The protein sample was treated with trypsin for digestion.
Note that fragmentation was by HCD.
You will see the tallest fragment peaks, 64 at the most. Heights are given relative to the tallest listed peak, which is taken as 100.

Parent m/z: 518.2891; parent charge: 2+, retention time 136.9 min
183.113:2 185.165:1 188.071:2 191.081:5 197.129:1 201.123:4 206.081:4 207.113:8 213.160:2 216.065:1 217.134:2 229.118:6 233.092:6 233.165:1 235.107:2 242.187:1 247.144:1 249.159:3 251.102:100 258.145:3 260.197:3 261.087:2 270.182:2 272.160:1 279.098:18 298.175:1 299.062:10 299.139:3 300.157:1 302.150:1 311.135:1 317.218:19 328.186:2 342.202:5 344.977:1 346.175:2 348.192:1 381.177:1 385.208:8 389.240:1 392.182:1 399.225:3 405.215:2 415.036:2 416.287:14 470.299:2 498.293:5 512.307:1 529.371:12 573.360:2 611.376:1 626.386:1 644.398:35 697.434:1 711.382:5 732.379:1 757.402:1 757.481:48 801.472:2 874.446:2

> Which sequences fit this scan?
DYLDIVGLK
P(correct): 99%

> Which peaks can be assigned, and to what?
185.165 internal IV-CO | 201.123 internal LD-CO | 213.160 internal IV | 229.118 internal LD | 242.187 y2-H2O | 251.102 a2 | 260.197 y2 | 261.087 b2-H2O | 270.182 internal IVG | 279.098 b2 | 317.218 y3 | 328.186 internal DIV | 342.202 internal LDI | 385.208 internal DIVG | 392.182 b3 | 416.287 y4 | 529.371 y5 | 626.386 y6-H2O | 644.398 y6 | 757.481 y7

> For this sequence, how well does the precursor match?
The m/z should be 518.2897 in theory, so the error is -1.1 ppm.